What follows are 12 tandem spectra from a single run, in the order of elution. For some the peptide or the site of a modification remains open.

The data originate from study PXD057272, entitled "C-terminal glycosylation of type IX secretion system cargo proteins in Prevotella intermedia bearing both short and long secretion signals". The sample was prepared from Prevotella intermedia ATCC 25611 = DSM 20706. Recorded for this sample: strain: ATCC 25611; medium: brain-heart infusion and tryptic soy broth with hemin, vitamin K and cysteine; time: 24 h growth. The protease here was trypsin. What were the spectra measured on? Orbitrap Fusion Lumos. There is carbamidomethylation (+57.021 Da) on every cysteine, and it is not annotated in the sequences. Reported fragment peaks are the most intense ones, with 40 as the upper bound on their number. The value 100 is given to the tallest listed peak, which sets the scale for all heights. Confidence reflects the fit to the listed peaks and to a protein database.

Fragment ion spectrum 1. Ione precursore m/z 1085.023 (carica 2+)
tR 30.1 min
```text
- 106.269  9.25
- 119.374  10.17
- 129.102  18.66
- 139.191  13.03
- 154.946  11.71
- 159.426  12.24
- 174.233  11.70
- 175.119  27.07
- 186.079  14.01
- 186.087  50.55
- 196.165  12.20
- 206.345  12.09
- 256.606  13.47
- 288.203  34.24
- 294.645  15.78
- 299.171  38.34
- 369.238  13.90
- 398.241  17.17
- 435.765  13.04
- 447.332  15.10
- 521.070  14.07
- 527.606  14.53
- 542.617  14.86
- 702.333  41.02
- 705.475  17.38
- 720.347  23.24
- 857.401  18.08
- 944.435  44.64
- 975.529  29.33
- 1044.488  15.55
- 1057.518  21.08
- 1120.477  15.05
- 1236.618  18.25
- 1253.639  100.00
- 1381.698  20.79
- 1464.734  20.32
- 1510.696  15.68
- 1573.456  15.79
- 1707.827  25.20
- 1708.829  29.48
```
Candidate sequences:
- ANIVNEM(ox)QPVISHW(ox)ANASR (70%)
Precursor neutral mass: 2168.031 Da
Fragment matches: 1253.639 y11+, 186.087 b2+, 944.435 y8+, 702.333 y6-H2O+, 299.171 b3+, 1708.829 y15-CH4SO+ isotope, 175.119 y1+, 1707.827 y15-CH4SO+, 720.347 y6+, 1057.518 y9+, 1381.698 y12+, 1464.734 y13-CH4SO+, 1236.618 y11-NH3+, 857.401 y7+, 398.241 b4+

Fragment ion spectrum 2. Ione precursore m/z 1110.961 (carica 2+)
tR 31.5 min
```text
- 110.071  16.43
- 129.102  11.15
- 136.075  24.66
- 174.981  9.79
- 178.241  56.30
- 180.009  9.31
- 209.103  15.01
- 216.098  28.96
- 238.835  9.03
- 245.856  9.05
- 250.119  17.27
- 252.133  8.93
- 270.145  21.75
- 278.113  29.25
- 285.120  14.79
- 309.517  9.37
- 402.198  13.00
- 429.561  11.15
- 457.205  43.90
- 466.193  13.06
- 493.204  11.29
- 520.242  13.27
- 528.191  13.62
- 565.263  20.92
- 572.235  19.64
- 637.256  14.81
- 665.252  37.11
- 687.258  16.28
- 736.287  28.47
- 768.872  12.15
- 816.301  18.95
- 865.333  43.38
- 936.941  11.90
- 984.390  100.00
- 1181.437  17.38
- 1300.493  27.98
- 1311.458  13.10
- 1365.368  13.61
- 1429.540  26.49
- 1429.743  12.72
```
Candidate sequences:
- VSTNYNIESNDPAEDDHAET (90%)
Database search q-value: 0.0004
Precursor neutral mass: 2219.907 Da
Residues whose order the peaks leave open: V1-N4, N6-I7, S9-D11, P12-A13, H17-T20
Fragment matches: 984.390 y9+, 457.205 y4+, 665.252 internal-PAEDDH, 278.113 internal-NY, 216.098 internal-TN, 1300.493 y12+, 1429.540 y13+, 136.075 immonium Y, 270.145 b3-H2O+, 565.263 b5+, 572.235 y5+, 816.301 y7+, 250.119 internal-NY-CO, 110.071 immonium H, 687.258 y6+, 209.103 internal-HA, 528.191 internal-PAEDD, 520.242 internal-YNIE, 466.193 internal-STNY, 402.198 b4+, 493.204 internal-TNYN

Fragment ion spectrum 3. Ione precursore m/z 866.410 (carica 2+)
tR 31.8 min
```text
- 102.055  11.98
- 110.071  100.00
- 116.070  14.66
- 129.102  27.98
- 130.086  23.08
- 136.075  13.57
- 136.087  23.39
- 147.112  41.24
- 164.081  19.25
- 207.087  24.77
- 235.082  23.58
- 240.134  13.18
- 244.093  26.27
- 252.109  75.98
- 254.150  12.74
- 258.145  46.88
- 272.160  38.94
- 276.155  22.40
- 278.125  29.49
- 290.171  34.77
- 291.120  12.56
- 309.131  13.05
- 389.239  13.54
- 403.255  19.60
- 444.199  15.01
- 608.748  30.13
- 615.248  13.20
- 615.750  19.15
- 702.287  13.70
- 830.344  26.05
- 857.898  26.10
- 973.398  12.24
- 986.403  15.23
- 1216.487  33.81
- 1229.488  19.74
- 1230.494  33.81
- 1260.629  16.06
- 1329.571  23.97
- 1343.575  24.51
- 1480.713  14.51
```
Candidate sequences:
- HNGYTEGAE(me)NELIE(me)K (75%)
- HNGYTEGAENE(me)LIE(me)K (10%)
- HNGYTEGAE(me)NE(me)LIEK (5%)
Precursor neutral mass: 1730.805 Da
Fragment matches under the best match: 110.071 immonium H, 252.109 b2+, 147.112 y1+, 272.160 y2-H2O+, 290.171 y2+, 1216.487 b11+, 608.748 b11++, 129.102 y1-H2O+, 244.093 internal-NE, 857.898 parent-NH3++, 830.344 b8+, 1329.571 b12+, 235.082 b2-NH3+, 130.086 y1-NH3+, 403.255 y3+, 1260.629 y11+, 1480.713 y13+, 702.287 b6+, 136.075 immonium Y, 309.131 b3+, 291.120 b3-H2O+, 973.398 b9+, 102.055 immonium E

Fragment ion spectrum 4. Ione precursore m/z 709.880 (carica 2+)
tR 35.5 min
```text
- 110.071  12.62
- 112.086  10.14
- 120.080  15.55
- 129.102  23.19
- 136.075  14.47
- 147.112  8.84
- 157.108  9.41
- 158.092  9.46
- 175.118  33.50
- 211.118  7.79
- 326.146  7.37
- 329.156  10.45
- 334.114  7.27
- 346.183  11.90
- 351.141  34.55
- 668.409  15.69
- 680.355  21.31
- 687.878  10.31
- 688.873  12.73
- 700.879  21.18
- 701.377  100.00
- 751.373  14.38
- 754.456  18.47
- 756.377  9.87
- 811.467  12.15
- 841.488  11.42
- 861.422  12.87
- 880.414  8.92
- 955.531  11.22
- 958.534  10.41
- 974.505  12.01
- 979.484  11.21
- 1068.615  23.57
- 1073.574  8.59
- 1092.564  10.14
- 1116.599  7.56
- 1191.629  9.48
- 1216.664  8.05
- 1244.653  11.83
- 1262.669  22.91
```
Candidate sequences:
- RGDINSPVLVGGGR plus a sodium ion in place of a proton (+21.982 Da), site not determined (90%)
Precursor neutral mass: 1417.745 Da
Fragment matches: 351.141 b3+, 175.118 y1+, 1068.615 y11+, 700.879 parent-H2O++, 754.456 y8+, 861.422 b8+, 974.505 b9+, 346.183 y4+, 1244.653 b13+, 841.488 y9+, 955.531 y10+, 329.156 y4-NH3+, 112.086 immonium R-NH3, 158.092 y1-NH3+, 157.108 y1-H2O+, 1073.574 b10+, 334.114 b3-NH3+

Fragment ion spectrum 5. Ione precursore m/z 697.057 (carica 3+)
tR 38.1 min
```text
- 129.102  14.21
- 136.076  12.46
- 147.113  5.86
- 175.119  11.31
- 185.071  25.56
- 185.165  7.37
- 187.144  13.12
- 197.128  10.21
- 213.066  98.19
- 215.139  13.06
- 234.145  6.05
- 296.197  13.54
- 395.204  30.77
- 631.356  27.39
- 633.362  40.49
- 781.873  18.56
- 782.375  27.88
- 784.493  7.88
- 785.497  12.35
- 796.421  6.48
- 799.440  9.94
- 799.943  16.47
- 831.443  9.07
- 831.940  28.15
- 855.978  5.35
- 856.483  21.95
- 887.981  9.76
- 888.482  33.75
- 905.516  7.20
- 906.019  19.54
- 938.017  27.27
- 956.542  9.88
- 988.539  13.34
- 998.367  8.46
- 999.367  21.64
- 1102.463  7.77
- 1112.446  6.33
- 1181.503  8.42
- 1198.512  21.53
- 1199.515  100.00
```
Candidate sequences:
- LTVIAM(ox)IIRNDGKIEN(deam)AAK picked at isotope +2 (50%)
- LTVIAM(ox)IIRN(deam)DGKIENAAK picked at isotope +2 (10%)
Precursor neutral mass: 2088.149 Da (M+2 peak)
Fragment matches under the best match: 129.102 y1-H2O+, 296.197 b3-H2O+, 187.144 a2+, 215.139 b2+, 197.128 b2-H2O+, 831.443 y8+, 147.113 y1+

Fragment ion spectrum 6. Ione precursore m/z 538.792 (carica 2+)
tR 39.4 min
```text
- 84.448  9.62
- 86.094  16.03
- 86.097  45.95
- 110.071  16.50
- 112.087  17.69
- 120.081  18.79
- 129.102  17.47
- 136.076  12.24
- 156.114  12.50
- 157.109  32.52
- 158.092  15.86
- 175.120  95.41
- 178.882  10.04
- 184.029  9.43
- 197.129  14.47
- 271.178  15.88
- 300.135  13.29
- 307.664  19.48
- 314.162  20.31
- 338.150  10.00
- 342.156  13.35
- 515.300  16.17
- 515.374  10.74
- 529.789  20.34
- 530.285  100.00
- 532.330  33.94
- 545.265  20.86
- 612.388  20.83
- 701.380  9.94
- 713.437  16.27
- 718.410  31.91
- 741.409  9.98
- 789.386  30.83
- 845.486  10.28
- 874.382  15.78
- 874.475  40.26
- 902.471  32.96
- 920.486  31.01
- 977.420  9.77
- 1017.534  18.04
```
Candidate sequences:
- RW(ox)WPFLR (75%)
Precursor neutral mass: 1075.569 Da
Fragment matches: 530.285 parent-NH3++, 175.120 y1+, 86.097 immonium L/I, 874.475 a6+, 532.330 y4+, 902.471 b6+, 157.109 y1-H2O+, 718.410 y5+, 920.486 y6+, 789.386 b5+, 545.265 b3+, 529.789 parent-H2O++, 120.081 immonium F, 112.087 immonium R-NH3, 515.300 y4-NH3+, 271.178 y2-NH3+, 158.092 y1-NH3+, 342.156 b2-NH3+, 701.380 y5-NH3+

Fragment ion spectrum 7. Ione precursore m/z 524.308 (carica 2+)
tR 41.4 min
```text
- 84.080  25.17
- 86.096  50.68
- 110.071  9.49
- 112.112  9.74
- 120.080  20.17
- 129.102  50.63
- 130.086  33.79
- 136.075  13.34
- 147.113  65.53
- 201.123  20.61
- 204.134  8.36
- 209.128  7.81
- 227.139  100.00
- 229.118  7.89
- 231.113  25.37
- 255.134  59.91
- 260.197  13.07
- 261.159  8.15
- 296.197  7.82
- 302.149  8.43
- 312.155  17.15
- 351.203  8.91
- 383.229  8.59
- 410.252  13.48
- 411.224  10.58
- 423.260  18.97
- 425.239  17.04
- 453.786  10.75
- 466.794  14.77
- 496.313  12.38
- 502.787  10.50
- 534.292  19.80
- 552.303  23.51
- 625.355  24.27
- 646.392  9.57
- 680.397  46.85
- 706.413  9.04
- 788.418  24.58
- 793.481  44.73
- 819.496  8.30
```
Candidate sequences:
- (+26)-DLIKEYLK (80%)
Precursor neutral mass: 1046.601 Da
Fragment matches: 227.139 a2+, 147.113 y1+, 255.134 b2+, 86.096 immonium L/I, 129.102 y1-H2O+, 680.397 y5+, 793.481 y6+, 130.086 y1-NH3+, 84.080 immonium K-NH3, 788.418 b6+, 625.355 b5+, 552.303 y4+, 534.292 y4-H2O+, 423.260 y3+, 136.075 immonium Y, 260.197 y2+, 496.313 b4+, 453.786 y7++

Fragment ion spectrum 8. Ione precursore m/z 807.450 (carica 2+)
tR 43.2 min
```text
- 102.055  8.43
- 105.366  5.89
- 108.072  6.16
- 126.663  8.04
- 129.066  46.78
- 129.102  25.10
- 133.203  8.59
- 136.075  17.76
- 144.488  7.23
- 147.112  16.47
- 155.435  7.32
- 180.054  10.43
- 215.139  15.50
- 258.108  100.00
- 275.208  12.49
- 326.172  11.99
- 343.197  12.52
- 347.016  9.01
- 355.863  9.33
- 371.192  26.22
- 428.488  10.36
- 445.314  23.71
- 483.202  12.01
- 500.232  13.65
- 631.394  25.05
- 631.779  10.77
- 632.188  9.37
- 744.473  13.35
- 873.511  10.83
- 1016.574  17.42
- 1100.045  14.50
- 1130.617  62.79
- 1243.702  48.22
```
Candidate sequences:
- GAEILNE(me)EIWGLKK (80%)
- GAEILNEE(me)IWGLKK (10%)
Precursor neutral mass: 1612.885 Da
Fragment matches under the best match: 258.108 b3+, 1130.617 y9+, 1243.702 y10+, 129.066 b2+, 371.192 b4+, 129.102 y1-H2O+, 631.394 y5+, 445.314 y4+, 1016.574 y8+, 147.112 y1+, 500.232 internal-LNE(me)E, 744.473 y6+, 343.197 a4+, 275.208 y2+, 873.511 y7+, 102.055 immonium E

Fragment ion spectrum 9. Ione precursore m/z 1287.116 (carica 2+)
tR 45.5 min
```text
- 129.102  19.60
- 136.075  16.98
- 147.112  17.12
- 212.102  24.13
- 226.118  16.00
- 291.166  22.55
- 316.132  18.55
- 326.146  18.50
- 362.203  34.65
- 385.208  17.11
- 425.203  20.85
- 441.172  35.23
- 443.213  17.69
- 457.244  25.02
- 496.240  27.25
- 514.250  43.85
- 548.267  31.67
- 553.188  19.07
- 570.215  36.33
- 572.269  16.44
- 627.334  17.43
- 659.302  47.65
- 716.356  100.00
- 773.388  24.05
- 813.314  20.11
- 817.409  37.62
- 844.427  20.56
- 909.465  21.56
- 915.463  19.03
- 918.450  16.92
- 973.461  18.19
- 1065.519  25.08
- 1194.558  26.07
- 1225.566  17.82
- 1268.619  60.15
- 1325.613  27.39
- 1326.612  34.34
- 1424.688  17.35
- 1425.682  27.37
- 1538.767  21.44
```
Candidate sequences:
- (+26)-NANDEWGPLEKVEFTTPAGEAGSK (90%)
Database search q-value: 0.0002
Precursor neutral mass: 2572.217 Da
Residues whose order the peaks leave open: N1-A2, P8-V12, P17-A18, G19-E20, G22-S23
Fragment matches: 716.356 y8+, 817.409 y9+, 570.215 b5+, 441.172 b4+, 362.203 y4+, 548.267 y6+, 1194.558 y12+, 1065.519 y11+, 212.102 b2+, 291.166 y3+, 909.465 y18++, 813.314 b7+, 129.102 y1-H2O+, 553.188 b5-NH3+, 326.146 b3+, 147.112 y1+, 918.450 y10+, 226.118 internal-PAG

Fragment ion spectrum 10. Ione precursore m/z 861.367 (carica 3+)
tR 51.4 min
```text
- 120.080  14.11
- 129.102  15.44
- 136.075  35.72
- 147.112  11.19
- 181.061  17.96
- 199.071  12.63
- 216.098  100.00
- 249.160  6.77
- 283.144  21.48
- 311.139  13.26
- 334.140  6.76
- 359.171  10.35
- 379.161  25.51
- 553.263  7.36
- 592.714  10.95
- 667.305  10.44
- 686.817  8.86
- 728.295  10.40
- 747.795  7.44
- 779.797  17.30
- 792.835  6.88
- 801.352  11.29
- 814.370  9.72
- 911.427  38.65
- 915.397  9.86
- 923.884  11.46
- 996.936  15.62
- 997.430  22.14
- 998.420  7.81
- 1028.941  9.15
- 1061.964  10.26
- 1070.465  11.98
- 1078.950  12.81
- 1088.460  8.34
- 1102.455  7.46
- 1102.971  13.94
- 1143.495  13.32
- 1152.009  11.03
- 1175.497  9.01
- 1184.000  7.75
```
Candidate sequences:
- SQYFYIDNDM(ox)INIPFNYQDK with a calcium ion in place of two protons (+37.947 Da) (unlocalised) (40%)
Precursor neutral mass: 2581.079 Da
Fragment matches: 216.098 b2+, 911.427 y7+, 136.075 immonium Y, 379.161 b3+, 997.430 y16-CH4SO++ isotope, 283.144 internal-YF-CO, 996.936 y16-CH4SO++, 129.102 y1-H2O+, 120.080 immonium F, 311.139 internal-YF, 199.071 b2-NH3+, 147.112 y1+, 1152.009 y18-CH4SO++, 667.305 y5+, 359.171 internal-PFN, 814.370 y6+, 1028.941 y16++, 1175.497 y18-NH3++, 1184.000 y18++, 553.263 y4+

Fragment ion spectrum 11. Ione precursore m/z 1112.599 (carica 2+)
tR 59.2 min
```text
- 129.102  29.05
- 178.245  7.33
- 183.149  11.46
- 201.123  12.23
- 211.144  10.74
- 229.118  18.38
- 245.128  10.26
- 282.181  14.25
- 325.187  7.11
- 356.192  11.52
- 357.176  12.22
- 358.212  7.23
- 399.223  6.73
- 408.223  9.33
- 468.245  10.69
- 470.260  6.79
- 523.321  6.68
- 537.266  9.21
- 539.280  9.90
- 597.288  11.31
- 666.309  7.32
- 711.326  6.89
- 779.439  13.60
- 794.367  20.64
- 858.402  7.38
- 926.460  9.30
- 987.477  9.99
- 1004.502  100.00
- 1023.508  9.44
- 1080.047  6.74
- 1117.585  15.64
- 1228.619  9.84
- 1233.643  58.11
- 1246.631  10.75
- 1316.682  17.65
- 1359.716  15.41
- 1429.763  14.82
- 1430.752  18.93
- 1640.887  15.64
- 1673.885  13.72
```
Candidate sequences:
- DILGANPIAIQ(deam)IPIGAEENFK (99%)
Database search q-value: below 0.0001
Precursor neutral mass: 2223.183 Da
Residues whose order the peaks leave open: D1-I2, L3-G4, P7-I8, P13-I14, G15-A16, N19-K21
Fragment matches: 1004.502 y9+, 129.102 y1-H2O+, 794.367 y7+, 1430.752 y13+, 229.118 b2+, 1117.585 y10+, 1640.887 y15+, 1359.716 y12+, 282.181 internal-PIA, 201.123 a2+, 356.192 internal-LGAN, 183.149 internal-PI-CO, 597.288 internal-PIGAEE, 1246.631 y11+, 211.144 internal-PI, 468.245 internal-PIGAE, 987.477 y9-NH3+, 1228.619 y11-H2O+, 408.223 y3+, 537.266 y4+, 666.309 y5+, 325.187 internal-NPI, 470.260 b5+, 399.223 b4+

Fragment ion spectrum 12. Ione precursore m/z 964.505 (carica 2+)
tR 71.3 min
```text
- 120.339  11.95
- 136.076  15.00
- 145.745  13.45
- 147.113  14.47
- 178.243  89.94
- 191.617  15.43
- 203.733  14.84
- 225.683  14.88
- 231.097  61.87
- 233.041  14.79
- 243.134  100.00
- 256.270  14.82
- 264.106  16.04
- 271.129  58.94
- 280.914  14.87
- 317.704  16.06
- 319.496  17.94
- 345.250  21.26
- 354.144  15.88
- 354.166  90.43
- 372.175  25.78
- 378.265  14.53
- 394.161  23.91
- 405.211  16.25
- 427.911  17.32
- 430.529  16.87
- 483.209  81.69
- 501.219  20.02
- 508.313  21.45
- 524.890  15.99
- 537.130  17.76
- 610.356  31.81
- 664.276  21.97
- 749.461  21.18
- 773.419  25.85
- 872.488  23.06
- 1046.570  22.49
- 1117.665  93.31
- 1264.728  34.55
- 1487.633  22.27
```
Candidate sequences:
- (ac)-DITEYFPSAILQYVVK (85%)
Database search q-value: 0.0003
Precursor neutral mass: 1926.995 Da
Residues whose order the peaks leave open: D1-I2, P7-I10, L11-Q12
Fragment matches: 243.134 a2+, 1117.665 y10+, 354.166 b3-H2O+, 483.209 b4-H2O+, 231.097 internal-TE, 271.129 b2+, 1264.728 y11+, 610.356 internal-PSAILQ, 372.175 b3+, 394.161 internal-TEY, 664.276 b5+, 508.313 y4+, 345.250 y3+, 749.461 y6+, 501.219 b4+, 405.211 internal-LQY, 136.076 immonium Y, 147.113 y1+